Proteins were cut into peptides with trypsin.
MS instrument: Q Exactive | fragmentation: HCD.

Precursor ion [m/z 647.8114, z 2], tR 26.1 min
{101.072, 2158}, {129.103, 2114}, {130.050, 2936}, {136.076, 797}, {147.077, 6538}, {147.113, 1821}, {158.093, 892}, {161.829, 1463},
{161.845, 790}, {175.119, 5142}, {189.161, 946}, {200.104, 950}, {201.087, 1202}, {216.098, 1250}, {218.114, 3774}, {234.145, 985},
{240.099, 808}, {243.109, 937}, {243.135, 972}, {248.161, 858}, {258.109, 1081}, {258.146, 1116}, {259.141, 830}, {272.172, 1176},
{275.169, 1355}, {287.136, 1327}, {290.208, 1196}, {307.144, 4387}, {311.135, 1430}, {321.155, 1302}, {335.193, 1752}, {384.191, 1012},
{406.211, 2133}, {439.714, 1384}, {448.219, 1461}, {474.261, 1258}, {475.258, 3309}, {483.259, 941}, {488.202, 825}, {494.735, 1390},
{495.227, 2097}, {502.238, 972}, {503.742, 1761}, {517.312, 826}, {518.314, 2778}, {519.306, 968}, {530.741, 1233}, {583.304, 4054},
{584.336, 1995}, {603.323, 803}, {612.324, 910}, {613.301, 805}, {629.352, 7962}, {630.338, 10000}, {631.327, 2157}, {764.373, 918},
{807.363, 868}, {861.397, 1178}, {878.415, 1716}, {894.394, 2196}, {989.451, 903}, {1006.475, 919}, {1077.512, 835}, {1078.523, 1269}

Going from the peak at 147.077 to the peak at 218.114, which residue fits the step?
The residue mass of alanine (A) is 71.037, which matches the gap of 71.037.

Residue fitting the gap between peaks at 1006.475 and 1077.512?
The gap comes to 71.037. The residue that fits is alanine (A), residue mass 71.037.

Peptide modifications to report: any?
No, nothing to report.

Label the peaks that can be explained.
147.08 y1 +Q
218.11 y2 +A
764.37 b6
878.42 b7 +N
439.71 b7(2+)
1006.48 b8 +Q
503.74 b8(2+)
1077.51 b9 +A
130.05 y1-NH3
200.10 y2-H2O
201.09 y2-NH3
240.10 b2-NH3
861.40 b7-NH3
989.45 b8-NH3
494.74 b8-H2O(2+)
495.23 b8-NH3(2+)
530.74 b9-NH3(2+)
101.07 a1

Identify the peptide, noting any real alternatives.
{"QQHEQLNQAAQ": "99%"}